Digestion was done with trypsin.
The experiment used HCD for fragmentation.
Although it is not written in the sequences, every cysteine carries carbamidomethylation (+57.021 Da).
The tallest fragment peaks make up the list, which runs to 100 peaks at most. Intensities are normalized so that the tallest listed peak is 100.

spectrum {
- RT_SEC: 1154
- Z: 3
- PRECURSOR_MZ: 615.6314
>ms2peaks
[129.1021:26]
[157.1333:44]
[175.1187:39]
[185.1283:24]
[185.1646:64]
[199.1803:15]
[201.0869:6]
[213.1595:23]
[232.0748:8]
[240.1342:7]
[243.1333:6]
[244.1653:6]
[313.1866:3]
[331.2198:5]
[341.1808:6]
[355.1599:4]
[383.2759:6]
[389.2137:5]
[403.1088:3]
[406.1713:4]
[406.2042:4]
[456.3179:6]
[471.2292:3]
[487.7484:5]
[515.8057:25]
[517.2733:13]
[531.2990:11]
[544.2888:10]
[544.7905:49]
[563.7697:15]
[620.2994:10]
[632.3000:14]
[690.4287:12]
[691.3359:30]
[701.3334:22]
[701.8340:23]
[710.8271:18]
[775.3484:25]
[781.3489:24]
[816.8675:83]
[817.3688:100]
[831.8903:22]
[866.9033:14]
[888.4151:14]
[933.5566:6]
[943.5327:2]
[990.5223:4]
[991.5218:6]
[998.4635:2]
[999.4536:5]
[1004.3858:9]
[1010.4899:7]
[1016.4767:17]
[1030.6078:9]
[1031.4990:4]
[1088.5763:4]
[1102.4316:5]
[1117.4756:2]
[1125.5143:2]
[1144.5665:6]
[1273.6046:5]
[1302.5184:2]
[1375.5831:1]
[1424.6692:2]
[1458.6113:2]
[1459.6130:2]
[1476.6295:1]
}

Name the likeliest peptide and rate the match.
LVACFQGQHGTDAERR (high, 99%)

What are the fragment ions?
175.1187 y1+ | 185.1646 a2+ | 213.1595 b2+ | 331.2198 y2+ | 471.2292 y8++ | 531.2990 y4+ | 563.7697 y10++ | 701.3334 y12++ | 701.8340 y12++ 13C | 781.3489 y13++ | 816.8675 y14++ | 817.3688 y14++ 13C

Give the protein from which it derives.
Rho GTPase-activating protein 17 (ARHGAP17, Q68EM7), residues 50 to 65.